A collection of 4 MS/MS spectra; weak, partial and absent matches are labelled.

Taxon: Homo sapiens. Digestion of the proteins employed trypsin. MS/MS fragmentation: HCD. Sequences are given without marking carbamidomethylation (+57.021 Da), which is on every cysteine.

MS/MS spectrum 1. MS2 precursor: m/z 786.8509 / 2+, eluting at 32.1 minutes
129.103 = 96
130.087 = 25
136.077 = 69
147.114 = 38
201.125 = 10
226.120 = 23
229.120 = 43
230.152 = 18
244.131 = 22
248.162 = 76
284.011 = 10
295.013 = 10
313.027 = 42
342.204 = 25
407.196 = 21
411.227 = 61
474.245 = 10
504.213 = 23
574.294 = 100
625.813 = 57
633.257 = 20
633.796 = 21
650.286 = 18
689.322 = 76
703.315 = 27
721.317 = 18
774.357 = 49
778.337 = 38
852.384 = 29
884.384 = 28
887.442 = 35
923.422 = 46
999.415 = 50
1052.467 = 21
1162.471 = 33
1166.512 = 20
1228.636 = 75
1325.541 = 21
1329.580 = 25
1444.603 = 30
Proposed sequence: KDYNEAYN[Deamidated]YYTK
Estimated confidence: 0.99
Matched peaks:
  574.294 y4
  129.103 y1-H2O
  248.162 y2
  689.322 y5
  136.077 Imm-Y
  411.227 y3
  999.415 b8
  923.422 y7
  778.337 p-NH3++
  147.114 y1
  1162.471 b9
  1444.603 y11
  852.384 y6
  884.384 b7
  703.315 b6-H2O
  1329.580 y10
  130.087 y1-NH3
  226.120 b2-H2O
  504.213 b4-NH3
  244.131 b2
  1052.467 y8
  407.196 b3
  1325.541 b10
  1166.512 y9
  633.257 b5-NH3
  230.152 y2-H2O
  721.317 b6
  650.286 b5

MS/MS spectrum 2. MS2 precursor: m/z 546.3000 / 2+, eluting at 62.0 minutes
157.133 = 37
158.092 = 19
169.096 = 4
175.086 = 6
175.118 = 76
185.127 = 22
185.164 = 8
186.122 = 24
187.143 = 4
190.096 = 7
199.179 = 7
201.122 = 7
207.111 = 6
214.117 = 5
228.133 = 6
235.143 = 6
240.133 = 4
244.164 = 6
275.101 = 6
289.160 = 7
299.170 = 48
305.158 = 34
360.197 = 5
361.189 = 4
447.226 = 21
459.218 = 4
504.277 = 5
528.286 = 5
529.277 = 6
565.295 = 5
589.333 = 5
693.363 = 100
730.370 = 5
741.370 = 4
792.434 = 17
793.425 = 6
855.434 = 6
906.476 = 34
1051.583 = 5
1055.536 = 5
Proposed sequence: AINVFVSANR selected as M+1
Estimated confidence: 0.90
Matched peaks:
  693.363 y6
  175.118 y1
  299.170 b3
  157.133 a2
  906.476 y8
  186.122 NV-CO internal
  185.127 b2
  447.226 y4
  158.092 y1-NH3
  792.434 y7
  289.160 y2
  228.133 IN internal
  214.117 NV internal
  360.197 y3

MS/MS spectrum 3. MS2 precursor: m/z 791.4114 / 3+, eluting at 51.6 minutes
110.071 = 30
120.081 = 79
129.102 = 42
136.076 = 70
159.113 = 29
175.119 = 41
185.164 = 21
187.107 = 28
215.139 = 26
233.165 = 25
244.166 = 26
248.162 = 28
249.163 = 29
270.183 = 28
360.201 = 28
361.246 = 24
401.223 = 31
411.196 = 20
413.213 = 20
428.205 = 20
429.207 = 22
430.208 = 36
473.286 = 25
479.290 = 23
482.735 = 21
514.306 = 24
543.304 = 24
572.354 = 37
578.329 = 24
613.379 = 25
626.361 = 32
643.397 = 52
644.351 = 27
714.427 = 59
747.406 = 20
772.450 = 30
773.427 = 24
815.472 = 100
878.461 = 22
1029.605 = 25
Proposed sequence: LGVMLVGWGGNN[Deamidated]GSTLTAAVLANR
Estimated confidence: 0.65
Other contenders: LGVMLVGWGGN[Deamidated]NGSTLTAAVLANR, 0.20
Matched peaks (best match):
  815.472 y8
  714.427 y7
  643.397 y6
  175.119 y1
  572.354 y5
  626.361 y6-NH3
  401.223 b4
  270.183 b3
  360.201 y3
  215.139 TL internal
  1029.605 y10
  613.379 b6
  473.286 y4
  514.306 b5
  578.329 y12-H2O++

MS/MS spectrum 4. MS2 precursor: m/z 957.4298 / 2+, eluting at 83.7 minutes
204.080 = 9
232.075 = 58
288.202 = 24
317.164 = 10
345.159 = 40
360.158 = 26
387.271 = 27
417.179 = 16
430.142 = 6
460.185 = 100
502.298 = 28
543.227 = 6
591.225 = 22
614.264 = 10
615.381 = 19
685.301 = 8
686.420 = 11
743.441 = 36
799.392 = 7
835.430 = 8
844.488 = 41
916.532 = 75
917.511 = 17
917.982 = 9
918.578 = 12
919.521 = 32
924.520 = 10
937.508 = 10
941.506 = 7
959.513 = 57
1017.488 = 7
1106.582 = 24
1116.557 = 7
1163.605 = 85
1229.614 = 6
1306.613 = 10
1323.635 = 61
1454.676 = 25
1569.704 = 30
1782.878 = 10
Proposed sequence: [Carbamyl]-GMLDMCGFDTGALDVIR
Estimated confidence: 0.99
Matched peaks:
  460.185 b4
  1163.605 y11
  1323.635 y12
  232.075 b2
  959.513 y9
  844.488 y8
  345.159 b3
  743.441 y7
  1569.704 y14
  502.298 y4
  387.271 y3
  360.158 MLD internal
  1454.676 y13
  1106.582 y10
  288.202 y2
  591.225 b5
  615.381 y5
  686.420 y6
  1306.613 y12-NH3
  317.164 a3
  204.080 a2
  941.506 y9-H2O